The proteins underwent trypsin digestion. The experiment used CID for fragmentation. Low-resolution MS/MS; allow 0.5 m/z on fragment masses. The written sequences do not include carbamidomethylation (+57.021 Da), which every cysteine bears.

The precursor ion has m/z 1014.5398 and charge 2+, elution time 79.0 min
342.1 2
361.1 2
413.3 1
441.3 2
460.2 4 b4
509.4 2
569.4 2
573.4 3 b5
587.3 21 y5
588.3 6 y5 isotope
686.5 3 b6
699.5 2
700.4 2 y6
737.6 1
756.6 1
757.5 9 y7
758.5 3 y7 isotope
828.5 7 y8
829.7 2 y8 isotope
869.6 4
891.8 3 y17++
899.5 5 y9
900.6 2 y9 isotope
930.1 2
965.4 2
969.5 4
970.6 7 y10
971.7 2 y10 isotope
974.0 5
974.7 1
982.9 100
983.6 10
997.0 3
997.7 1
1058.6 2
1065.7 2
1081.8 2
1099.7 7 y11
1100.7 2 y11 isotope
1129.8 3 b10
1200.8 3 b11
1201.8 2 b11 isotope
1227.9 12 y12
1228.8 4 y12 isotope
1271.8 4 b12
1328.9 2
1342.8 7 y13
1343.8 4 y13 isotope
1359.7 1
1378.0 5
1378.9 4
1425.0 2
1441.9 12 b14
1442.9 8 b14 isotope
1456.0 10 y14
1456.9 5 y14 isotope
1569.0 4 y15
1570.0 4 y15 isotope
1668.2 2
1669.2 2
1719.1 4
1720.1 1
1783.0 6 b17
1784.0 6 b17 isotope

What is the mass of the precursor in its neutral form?
Mass (neutral) 2027.065 Da, computed as (m/z − 1.00728) × 2.

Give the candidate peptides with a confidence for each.
M(ox)VNVILDKEAAAGLPEDVK
Posterior probability: 99%
Other contenders: nothing close